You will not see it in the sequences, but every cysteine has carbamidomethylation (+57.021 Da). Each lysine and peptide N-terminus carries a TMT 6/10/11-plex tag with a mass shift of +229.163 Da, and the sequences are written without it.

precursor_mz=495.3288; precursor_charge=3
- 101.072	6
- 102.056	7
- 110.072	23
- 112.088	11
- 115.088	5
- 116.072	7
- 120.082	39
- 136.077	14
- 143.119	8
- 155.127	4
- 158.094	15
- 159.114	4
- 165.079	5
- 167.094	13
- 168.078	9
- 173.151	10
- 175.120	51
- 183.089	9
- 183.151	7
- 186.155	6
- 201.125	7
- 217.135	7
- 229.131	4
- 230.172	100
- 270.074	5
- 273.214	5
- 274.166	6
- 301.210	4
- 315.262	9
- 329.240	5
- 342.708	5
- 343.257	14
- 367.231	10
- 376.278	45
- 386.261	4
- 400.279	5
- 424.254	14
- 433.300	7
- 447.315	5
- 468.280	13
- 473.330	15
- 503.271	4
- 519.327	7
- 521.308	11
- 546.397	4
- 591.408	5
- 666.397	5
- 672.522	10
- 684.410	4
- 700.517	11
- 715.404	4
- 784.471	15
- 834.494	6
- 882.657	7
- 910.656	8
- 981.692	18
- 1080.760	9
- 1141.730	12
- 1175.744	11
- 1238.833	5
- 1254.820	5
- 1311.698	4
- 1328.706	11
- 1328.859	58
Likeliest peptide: IKPLAVTGAR (confidence 99%)
Modified residues: only the fixed ones | Theoretical neutral mass: 1482.9652 Da | Precursor error: -0.4 ppm | Intensity explained: 40% | Bond coverage: 8 of 9 | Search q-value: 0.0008 | Organism: Cupriavidus necator | Observed mass: 1482.965 Da | Residues the ladder does not order: P3-L4
Ions assigned: 112.088 = imm(R-NH3), 158.094 = y1-NH3, 175.120 = y1, 229.131 = y2-NH3, 230.172 = tag ion, 315.262 = a1, 343.257 = b1, 447.315 = b4-NH3 2+, 591.408 = b7 2+, 672.522 = a2, 700.517 = b2, 784.471 = y8, 882.657 = a4, 910.656 = b4, 981.692 = b5, 1080.760 = b6, 1141.730 = y9, 1238.833 = b8

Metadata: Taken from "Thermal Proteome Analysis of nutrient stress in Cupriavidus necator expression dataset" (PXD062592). This sample is of Cupriavidus necator H16 origin. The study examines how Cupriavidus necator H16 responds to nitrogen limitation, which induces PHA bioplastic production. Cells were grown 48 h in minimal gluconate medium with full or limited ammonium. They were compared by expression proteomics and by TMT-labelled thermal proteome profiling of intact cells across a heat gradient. Recorded for this sample: strain: H16; material: cells. The sample was digested using trypsin. The measurements were made on Q Exactive. The peak lists were processed by MaxQuant, which moves fragments of known charge to their 1+ m/z.